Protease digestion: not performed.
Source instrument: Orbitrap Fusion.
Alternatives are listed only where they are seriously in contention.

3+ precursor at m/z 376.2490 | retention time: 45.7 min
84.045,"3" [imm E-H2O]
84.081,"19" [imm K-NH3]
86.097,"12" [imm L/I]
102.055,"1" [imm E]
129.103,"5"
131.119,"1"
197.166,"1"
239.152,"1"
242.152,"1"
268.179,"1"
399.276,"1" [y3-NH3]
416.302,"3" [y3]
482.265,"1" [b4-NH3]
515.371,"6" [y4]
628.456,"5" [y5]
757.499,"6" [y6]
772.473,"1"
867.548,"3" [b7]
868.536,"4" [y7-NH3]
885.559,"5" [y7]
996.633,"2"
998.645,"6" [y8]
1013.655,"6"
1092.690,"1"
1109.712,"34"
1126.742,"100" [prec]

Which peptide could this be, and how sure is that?
KLQELVRKL (high, 99%)

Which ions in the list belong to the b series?
b7.

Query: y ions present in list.
y3, y4, y5, y6, y7 and y8.

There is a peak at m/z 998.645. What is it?
m/z 998.645 is assigned as y8, that is, the last 8 residues (LQELVRKL), charge 1+.